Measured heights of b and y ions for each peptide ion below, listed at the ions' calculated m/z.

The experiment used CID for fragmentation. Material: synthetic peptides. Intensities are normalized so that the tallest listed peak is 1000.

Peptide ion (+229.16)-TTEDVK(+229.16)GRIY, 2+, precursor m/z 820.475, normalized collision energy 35
BEGIN PEAKS
331.218 | 60 <b1>
432.266 | 40 <b2>
433.276 | 10 <y5++>
451.266 | 20 <y3>
482.811 | 230 <y6++>
508.288 | 70 <y4>
540.324 | 250 <y7++>
561.308 | 160 <b3>
566.834 | 50 <b6++>
595.345 | 50 <b7++>
604.845 | 60 <y8++>
655.369 | 50 <y9++>
673.396 | 440 <b8++>
676.335 | 980 <b4>
729.938 | 240 <b9++>
775.404 | 60 <b5>
865.546 | 90 <y5>
964.614 | 1000 <y6>
1079.641 | 210 <y7>
1132.661 | 50 <b6>
1189.683 | 30 <b7>
1208.684 | 60 <y8>
1309.731 | 120 <y9>
END PEAKS

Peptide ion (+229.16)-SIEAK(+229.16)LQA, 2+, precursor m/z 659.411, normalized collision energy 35
BEGIN PEAKS
317.202 | 110 <b1>
430.286 | 70 <b2>
494.316 | 490 <b5++>
550.858 | 430 <b6++>
559.329 | 300 <b3>
614.887 | 1000 <b7++>
630.366 | 60 <b4>
688.456 | 70 <y4>
759.493 | 220 <y5>
888.535 | 140 <y6>
987.624 | 40 <b5>
1001.619 | 120 <y7>
1100.708 | 20 <b6>
END PEAKS

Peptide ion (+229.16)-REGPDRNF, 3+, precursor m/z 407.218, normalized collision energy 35
BEGIN PEAKS
193.639 | 51 <b1++>
258.161 | 51 <b2++>
286.671 | 51 <b3++>
324.659 | 51 <y5++>
353.169 | 1000 <y6++>
386.271 | 26 <b1>
392.711 | 308 <b5++>
436.230 | 77 <y3>
470.762 | 26 <b6++>
551.257 | 26 <y4>
648.310 | 26 <y5>
705.331 | 26 <y6>
END PEAKS

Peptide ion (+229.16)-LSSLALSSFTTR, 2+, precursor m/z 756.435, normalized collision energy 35
BEGIN PEAKS
276.167 | 30 <y2>
343.254 | 360 <b1>
377.214 | 120 <y3>
430.286 | 180 <b2>
517.318 | 220 <b3>
524.283 | 120 <y4>
541.796 | 20 <y10++>
585.312 | 50 <y11++>
611.315 | 150 <y5>
630.402 | 370 <b4>
698.347 | 320 <y6>
701.440 | 630 <b5>
811.431 | 270 <y7>
814.524 | 450 <b6>
882.468 | 470 <y8>
901.556 | 230 <b7>
988.588 | 140 <b8>
995.552 | 230 <y9>
1082.584 | 310 <y10>
1135.656 | 230 <b9>
1169.616 | 1000 <y11>
1236.704 | 100 <b10>
1337.751 | 110 <b11>
END PEAKS

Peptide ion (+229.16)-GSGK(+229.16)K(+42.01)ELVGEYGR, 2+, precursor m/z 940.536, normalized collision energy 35
BEGIN PEAKS
287.192 | 30 <b1>
374.224 | 60 <b2>
395.204 | 700 <y3>
397.214 | 20 <y7++>
431.245 | 30 <b3>
524.246 | 70 <y4>
544.329 | 330 <b6++>
546.788 | 100 <y9++>
581.268 | 550 <y5>
600.871 | 480 <b7++>
650.405 | 580 <b8++>
678.916 | 270 <b9++>
680.336 | 360 <y6>
725.417 | 110 <y10++>
743.438 | 900 <b10++>
753.927 | 230 <y11++>
788.503 | 330 <b4>
793.420 | 1000 <y7>
797.444 | 340 <y12++>
824.969 | 470 <b11++>
853.480 | 520 <b12++>
922.463 | 810 <y8>
958.609 | 270 <b5>
1087.651 | 980 <b6>
1092.568 | 300 <y9>
1200.735 | 510 <b7>
1299.804 | 610 <b8>
1356.825 | 130 <b9>
1449.826 | 60 <y10>
1485.868 | 660 <b10>
1506.848 | 120 <y11>
1593.880 | 80 <y12>
1648.931 | 80 <b11>
1705.953 | 320 <b12>
END PEAKS

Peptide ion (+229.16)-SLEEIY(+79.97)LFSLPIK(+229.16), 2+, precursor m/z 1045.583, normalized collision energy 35
BEGIN PEAKS
317.202 | 40 <b1>
376.276 | 440 <y1>
430.286 | 30 <b2>
467.302 | 30 <y6++>
489.360 | 150 <y2>
523.844 | 70 <y7++>
559.329 | 220 <b3>
586.413 | 1000 <y3>
645.359 | 110 <y8++>
688.371 | 430 <b4>
699.497 | 310 <y4>
701.901 | 90 <y9++>
766.422 | 40 <y10++>
786.529 | 440 <y5>
801.456 | 290 <b5>
830.944 | 120 <y11++>
887.486 | 220 <y12++>
933.597 | 460 <y6>
1046.681 | 20 <y7>
1157.569 | 260 <b7>
1289.711 | 230 <y8>
1304.638 | 310 <b8>
1391.670 | 140 <b9>
1402.795 | 70 <y9>
1504.754 | 150 <b10>
1531.837 | 60 <y10>
1660.880 | 30 <y11>
1714.891 | 120 <b12>
END PEAKS

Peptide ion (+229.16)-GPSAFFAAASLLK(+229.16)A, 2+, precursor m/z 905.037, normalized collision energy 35
BEGIN PEAKS
287.192 | 10 <b1>
447.313 | 80 <y2>
471.276 | 40 <b3>
542.314 | 80 <b4>
560.397 | 60 <y3>
673.481 | 50 <y4>
689.382 | 140 <b5>
760.513 | 1000 <y5>
831.550 | 110 <y6>
836.450 | 170 <b6>
860.514 | 660 <b13++>
907.488 | 40 <b7>
973.624 | 100 <y8>
978.525 | 100 <b8>
1049.562 | 110 <b9>
1120.693 | 120 <y9>
1136.594 | 70 <b10>
1249.678 | 40 <b11>
1267.761 | 100 <y10>
1338.798 | 10 <y11>
1362.762 | 80 <b12>
1425.830 | 10 <y12>
1522.883 | 30 <y13>
END PEAKS

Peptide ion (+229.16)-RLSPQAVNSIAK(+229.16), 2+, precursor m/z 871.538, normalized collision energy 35
BEGIN PEAKS
376.276 | 820 <y1>
386.271 | 320 <b1>
441.772 | 40 <b6++>
447.313 | 970 <y2>
491.306 | 70 <b7++>
499.355 | 100 <b2>
530.322 | 10 <y8++>
548.327 | 130 <b8++>
560.397 | 470 <y3>
578.848 | 20 <y9++>
586.387 | 250 <b3>
591.843 | 280 <b9++>
622.364 | 10 <y10++>
647.429 | 470 <y4>
648.385 | 270 <b10++>
683.440 | 170 <b4>
761.472 | 770 <y5>
811.499 | 460 <b5>
860.540 | 250 <y6>
882.536 | 160 <b6>
931.577 | 370 <y7>
981.604 | 460 <b7>
1059.636 | 60 <y8>
1095.647 | 390 <b8>
1156.689 | 1000 <y9>
1182.679 | 230 <b9>
1243.721 | 450 <y10>
1295.763 | 530 <b10>
1356.805 | 550 <y11>
1366.800 | 810 <b11>
END PEAKS